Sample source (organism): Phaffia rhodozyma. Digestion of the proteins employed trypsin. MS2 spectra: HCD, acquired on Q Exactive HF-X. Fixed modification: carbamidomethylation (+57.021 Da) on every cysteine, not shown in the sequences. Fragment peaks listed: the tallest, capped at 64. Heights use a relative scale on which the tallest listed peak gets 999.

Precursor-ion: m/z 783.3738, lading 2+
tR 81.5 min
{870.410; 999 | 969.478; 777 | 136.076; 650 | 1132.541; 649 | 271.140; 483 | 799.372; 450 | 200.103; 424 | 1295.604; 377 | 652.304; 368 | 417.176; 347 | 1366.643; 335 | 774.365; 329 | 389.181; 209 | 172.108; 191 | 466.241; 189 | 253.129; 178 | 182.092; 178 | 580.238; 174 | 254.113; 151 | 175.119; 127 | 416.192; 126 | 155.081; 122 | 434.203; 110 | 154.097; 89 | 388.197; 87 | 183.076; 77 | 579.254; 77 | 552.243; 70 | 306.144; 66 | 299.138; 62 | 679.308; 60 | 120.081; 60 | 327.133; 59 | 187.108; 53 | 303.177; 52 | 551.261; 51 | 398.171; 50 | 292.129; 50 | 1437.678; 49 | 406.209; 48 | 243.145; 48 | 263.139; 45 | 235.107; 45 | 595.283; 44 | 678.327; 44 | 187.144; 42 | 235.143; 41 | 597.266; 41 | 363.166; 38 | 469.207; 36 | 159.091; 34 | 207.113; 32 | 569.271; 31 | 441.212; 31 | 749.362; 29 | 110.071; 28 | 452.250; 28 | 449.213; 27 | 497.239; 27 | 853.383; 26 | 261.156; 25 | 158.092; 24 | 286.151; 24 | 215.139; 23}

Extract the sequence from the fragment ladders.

For the precursor at m/z 783.3738 in charge state 2+, the neutral mass is 1564.733 Da.

Series: y; read from: C-terminus; start: water plus a proton (19.018):
y1 175.119: +156.101 = R
y? 303.177: +128.058 = a mass that would fit Q, or A + G
y? 466.241: +163.064 = Y
y? 595.283: +129.042 = E
y? 652.304: +57.021 = G
y? 799.372: +147.068 = F
y? 870.410: +71.038 = A
y? 969.478: +99.068 = V
y? 1132.541: +163.063 = Y
y? 1295.604: +163.063 = Y
y? 1366.643: +71.039 = A
y? 1437.678: +71.035 = A
Subtracting the last y ion from MH+: 128.06 = Q

b ions: N-terminus first, starting mass one proton (1.007):
b2 200.103: +199.096 = a mass that would fit A + Q
b3 271.140: +71.037 = A
b4 434.203: +163.063 = Y
b5 597.266: +163.063 = Y

What the steps support is QAAYYVAFGEY<128.058>R; they leave the rest open.

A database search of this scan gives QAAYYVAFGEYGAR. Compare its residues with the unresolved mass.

GA weighs 128.059, for the gap of 128.058.
Its calculated mass is 1564.731 Da, and the precursor gives 1564.733.

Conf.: 99%
Peaks accounted for: {"175.119": "y1", "303.177": "y3", "466.241": "y4", "595.283": "y5", "652.304": "y6", "799.372": "y7", "870.410": "y8", "969.478": "y9", "1132.541": "y10", "1295.604": "y11", "1366.643": "y12", "1437.678": "y13", "200.103": "b2", "271.140": "b3", "434.203": "b4", "597.266": "b5", "158.092": "y1-NH3", "286.151": "y3-NH3", "449.213": "y4-NH3", "853.383": "y8-NH3", "182.092": "b2-H2O", "183.076": "b2-NH3", "253.129": "b3-H2O", "254.113": "b3-NH3", "416.192": "b4-H2O", "417.176": "b4-NH3", "579.254": "b5-H2O", "580.238": "b5-NH3", "678.327": "b6-H2O", "679.308": "b6-NH3", "749.362": "b7-H2O", "172.108": "a2", "243.145": "a3", "406.209": "a4", "569.271": "a5", "774.365": "prec-H2O^2", "207.113": "int. AY-CO", "235.107": "int. AY", "235.143": "int. YV-CO", "263.139": "int. YV", "292.129": "int. YGA", "299.138": "int. YY-CO", "306.144": "int. AAY", "327.133": "int. YY", "398.171": "int. AYY", "469.207": "int. AAYY", "497.239": "int. AYYV", "120.081": "imm. F", "136.076": "imm. Y"}